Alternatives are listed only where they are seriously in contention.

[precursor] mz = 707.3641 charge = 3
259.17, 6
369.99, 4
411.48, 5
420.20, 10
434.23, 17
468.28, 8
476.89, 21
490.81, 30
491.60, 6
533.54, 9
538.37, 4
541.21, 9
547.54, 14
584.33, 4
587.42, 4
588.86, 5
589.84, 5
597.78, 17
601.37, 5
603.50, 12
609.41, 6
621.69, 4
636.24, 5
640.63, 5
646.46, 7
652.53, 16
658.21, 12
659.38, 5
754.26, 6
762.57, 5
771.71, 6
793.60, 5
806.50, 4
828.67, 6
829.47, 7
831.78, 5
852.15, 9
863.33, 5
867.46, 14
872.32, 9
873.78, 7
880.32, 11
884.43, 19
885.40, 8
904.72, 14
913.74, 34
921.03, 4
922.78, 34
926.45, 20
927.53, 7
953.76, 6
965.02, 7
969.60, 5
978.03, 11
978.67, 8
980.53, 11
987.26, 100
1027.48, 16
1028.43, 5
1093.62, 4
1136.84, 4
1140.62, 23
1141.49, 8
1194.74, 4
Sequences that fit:
1) LTHC(cam)KNIILTPHIGGSTEE, probability 0.99
Chemical formula: C91H150N26O30S
Calculated monoisotopic mass: 2119.0732 Da
Matched intensity: 59%
Backbone bonds with an ion: 10 of 18
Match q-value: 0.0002
Organism: Schizosaccharomyces pombe
Neutral mass: 2119.070 Da
Stretches of unproven order: L1-N6, H12-G15
Labelled peaks: {"259.17": "y2-H2O", "434.23": "b7²⁺", "490.81": "b8²⁺", "547.54": "b9²⁺", "588.86": "b10-H2O²⁺", "597.78": "b10²⁺", "646.46": "b11²⁺", "754.26": "b6", "828.67": "b15²⁺", "829.47": "y8", "867.46": "b7", "872.32": "b16²⁺", "913.74": "b17-H2O²⁺", "922.78": "b17²⁺", "926.45": "y9", "927.53": "y9 iso1", "978.03": "b18-H2O²⁺", "980.53": "b8", "987.26": "b18²⁺", "1027.48": "y10", "1028.43": "y10 iso1", "1093.62": "b9", "1140.62": "y11", "1141.49": "y11 iso1", "1194.74": "b10"}

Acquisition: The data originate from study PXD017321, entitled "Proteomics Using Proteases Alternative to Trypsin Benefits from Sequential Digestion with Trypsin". organism=Schizosaccharomyces pombe OY26. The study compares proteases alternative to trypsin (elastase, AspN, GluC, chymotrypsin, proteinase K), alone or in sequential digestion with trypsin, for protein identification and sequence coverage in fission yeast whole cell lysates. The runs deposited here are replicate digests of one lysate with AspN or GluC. Recorded for this sample: strain: oy26; material: whole cell lysate; extract: in-gel digest with GluC. The digesting enzyme was Glu-C. MS2 spectra: CID, acquired on LTQ Orbitrap Elite. Fragment m/z values are accurate only to about 0.5.